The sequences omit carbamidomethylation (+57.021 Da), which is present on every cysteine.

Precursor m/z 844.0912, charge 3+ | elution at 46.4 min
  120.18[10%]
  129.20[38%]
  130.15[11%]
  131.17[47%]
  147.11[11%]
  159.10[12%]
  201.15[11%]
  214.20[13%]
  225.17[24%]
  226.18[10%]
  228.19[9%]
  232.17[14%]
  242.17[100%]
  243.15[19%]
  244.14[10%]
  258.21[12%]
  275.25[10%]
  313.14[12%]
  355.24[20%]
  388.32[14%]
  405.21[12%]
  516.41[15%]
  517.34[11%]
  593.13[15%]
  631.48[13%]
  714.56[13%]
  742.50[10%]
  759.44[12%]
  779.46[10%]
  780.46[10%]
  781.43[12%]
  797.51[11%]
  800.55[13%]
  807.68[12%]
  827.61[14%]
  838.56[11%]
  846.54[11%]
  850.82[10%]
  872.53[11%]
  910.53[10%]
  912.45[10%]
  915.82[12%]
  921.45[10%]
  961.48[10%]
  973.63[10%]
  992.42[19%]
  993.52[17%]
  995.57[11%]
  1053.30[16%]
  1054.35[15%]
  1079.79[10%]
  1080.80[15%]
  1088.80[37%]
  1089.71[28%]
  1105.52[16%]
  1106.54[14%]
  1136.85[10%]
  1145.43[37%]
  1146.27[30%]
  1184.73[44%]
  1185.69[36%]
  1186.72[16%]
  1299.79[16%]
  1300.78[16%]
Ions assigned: 242.17 = b2, 1184.73 = y10, 129.20 = y1-H2O, 1088.80 = y18²⁺, 1145.43 = y19²⁺, 1185.69 = y10 isotope, 225.17 = b2-NH3, 355.24 = b3, 1300.78 = y11 isotope, 1299.79 = y11, 1053.30 = y17²⁺, 516.41 = y4, 593.13 = y10²⁺, 388.32 = y3, 631.48 = y5, 214.20 = a2, 714.56 = y12²⁺, 759.44 = y6, 159.10 = Imm-W, 807.68 = y13²⁺, 915.82 = y15²⁺, 258.21 = y2-NH3, 147.11 = y1, 872.53 = y7, 275.25 = y2, 742.50 = y6-NH3
Peptide matches:
1. LQIACDESWKDPTNLQDKLQK	secure
Molecular formula: C109H176N30O37S
Calculated mass: 2529.2533 Da
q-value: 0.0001
From protein: Spectrin alpha chain (A0A913XIN2)
Protein positions: 68-88
Organism: Exaiptasia diaphana
Measured neutral mass: 2529.252 Da
Stretches of unproven order: L1-Q2, C5-D6, E7-S8, P12-N14

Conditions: The biological material was derived from Exaiptasia diaphana. Recorded for this sample: material: host tissue fraction (symbionts removed). The peptides result from digestion with trypsin. Acquired on Orbitrap Fusion Lumos with HCD. Fragments were measured at unit resolution, so match them within 0.5 m/z.